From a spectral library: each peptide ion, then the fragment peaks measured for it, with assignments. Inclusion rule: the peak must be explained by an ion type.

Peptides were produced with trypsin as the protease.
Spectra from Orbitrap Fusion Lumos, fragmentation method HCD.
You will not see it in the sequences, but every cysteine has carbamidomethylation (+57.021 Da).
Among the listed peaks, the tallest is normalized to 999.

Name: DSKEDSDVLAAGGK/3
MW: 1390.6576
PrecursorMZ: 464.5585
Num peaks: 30
129.102 351 y1-H2O
130.086 125 y1-NH3
147.112 222 y1
157.133 78 internal LA-CO
175.071 54 a2
185.128 53 internal LA
186.123 59 y2-H2O
187.107 45 y2-NH3
203.065 49 b2
204.134 132 y2
258.660 83 y6(2+)
261.155 384 y3
313.150 39 b3-H2O
332.192 559 y4
389.147 61 b7(2+)
403.229 999 y5
442.193 67 b4-H2O
460.203 65 b4
516.313 725 y6
557.217 46 b5-H2O
575.230 177 b5
615.381 72 y7
644.254 39 b6-H2O
662.263 115 b6
759.276 135 b7-H2O
777.288 725 b7
848.361 43 a8
858.347 110 b8-H2O
876.355 317 b8
989.440 35 b9
Probability correct: 99%

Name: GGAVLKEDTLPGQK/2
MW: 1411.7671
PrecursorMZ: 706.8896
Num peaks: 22
129.102 248 y1-H2O
130.086 96 y1-NH3
147.113 85 y1
186.087 149 b3
242.185 108 internal LK
257.161 181 y2-H2O
283.139 191 internal PGQ
285.155 409 b4
332.192 87 y3
370.244 169 a5
398.240 171 b5
429.245 999 y4
564.817 118 y10(2+)
614.351 93 y11(2+)
643.378 232 y6
655.377 153 b7
697.881 152 precursor-H2O(2+)
758.405 154 y7
887.448 462 y8
984.535 382 b10
1015.541 553 y9
1128.628 347 y10
Probability correct: 99%